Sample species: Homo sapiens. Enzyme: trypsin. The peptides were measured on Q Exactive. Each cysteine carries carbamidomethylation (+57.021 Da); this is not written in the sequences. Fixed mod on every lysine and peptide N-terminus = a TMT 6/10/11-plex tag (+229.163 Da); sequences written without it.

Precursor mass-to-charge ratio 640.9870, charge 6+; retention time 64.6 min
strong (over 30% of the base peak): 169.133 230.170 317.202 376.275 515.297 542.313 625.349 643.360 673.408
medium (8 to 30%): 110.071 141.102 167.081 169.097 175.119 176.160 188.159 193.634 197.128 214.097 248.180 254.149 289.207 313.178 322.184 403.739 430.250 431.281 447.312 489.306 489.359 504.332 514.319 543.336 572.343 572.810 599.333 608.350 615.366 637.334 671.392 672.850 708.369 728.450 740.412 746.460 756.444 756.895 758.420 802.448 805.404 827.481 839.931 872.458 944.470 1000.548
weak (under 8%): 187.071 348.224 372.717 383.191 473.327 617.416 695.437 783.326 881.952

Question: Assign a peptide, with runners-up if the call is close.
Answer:
* SPQTLAPVGEDAMKT(ph)PS(ph)PAAEDAREPEAK, probability 0.99

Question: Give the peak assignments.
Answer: 141.102 is AP-CO internal | 169.097 is AP internal | 169.133 is PV-CO internal | 187.071 is GE internal | 197.128 is PV internal | 230.170 is tag ion | 254.149 is PVG internal | 289.207 is a1+ | 317.202 is b1+ | 376.275 is y1+ | 383.191 is PVGE internal | 447.312 is y2+ | 489.306 is MK internal | 514.319 is a3+ | 515.297 is y7++ | 542.313 is b3+ | 572.810 is y8++ | 615.366 is a4+ | 625.349 is b4-H2O+ | 637.334 is y9++ | 643.360 is b4+ | 672.850 is y10++ | 673.408 is y4+ | 708.369 is y11++ | 728.450 is a5+ | 756.444 is b5+ | 756.895 is y12++ | 802.448 is y5+ | 827.481 is b6+ | 839.931 is y14-H3PO4++

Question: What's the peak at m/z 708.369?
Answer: You are looking at y11++ at m/z 708.369, which corresponds to the last 11 residues (AAEDAREPEAK), charge 2+.

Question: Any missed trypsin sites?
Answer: Yes, 2; the enzyme did not cut after K14 and R24.